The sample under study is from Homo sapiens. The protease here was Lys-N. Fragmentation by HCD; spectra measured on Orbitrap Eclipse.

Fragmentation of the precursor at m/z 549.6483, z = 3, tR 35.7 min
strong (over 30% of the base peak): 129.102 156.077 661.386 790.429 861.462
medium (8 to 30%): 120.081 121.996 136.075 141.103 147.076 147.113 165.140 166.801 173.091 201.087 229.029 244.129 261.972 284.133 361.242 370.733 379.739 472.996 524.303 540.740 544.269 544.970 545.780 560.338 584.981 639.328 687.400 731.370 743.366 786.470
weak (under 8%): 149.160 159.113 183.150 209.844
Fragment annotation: y1 = 147.113 | y3 = 361.242 | y5 = 560.338 | y6 = 661.386 | y7 = 790.429 | y8 = 861.462 | y12^2+ = 639.328 | b2^2+ = 129.102 | b6 = 687.400 | b7 = 786.470 | int(TA) = 173.091 | int(AE) = 201.087
Possible identities:
#1 KKITESVAETAQTIK	99%
PTMs: none; Chemical formula: C71H127N19O25; Calculated monoisotopic mass: 1645.9251 Da; Bonds covered: 9 of 14